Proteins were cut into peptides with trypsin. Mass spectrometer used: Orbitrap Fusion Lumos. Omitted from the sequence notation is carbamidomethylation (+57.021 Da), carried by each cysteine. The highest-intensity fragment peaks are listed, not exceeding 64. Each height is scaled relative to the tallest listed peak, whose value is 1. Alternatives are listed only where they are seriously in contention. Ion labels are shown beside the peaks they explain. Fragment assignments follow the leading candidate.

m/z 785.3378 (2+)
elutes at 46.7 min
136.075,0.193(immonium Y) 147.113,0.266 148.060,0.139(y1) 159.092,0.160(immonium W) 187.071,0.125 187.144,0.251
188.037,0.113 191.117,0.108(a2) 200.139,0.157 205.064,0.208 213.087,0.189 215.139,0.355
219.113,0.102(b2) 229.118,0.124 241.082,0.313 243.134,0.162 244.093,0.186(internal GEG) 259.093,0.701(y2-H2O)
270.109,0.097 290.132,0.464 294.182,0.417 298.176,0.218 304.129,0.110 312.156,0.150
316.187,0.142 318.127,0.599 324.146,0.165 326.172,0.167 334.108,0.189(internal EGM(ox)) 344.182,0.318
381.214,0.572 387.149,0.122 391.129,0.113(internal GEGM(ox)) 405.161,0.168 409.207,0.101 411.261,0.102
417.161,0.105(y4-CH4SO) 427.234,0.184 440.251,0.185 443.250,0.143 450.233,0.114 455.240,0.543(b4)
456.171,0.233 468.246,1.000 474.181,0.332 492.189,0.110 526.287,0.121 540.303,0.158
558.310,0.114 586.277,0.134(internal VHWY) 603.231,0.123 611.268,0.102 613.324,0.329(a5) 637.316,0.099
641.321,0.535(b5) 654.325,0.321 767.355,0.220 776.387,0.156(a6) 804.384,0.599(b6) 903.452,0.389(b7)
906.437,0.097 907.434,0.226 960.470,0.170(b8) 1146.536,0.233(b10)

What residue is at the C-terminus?
E, glutamate.

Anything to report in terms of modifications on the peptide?
Yes, as follows: oxidation on M11.

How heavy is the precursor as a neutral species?
The m/z less the proton mass (1.00728), all multiplied by 2, is 1568.661 Da.

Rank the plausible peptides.
AFVHWYVGEGM(ox)EE
Confidence in the match: very high, 99%

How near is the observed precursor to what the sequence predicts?
Since the calculated m/z is 785.3376, the error works out to +0.3 ppm.

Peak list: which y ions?
y1.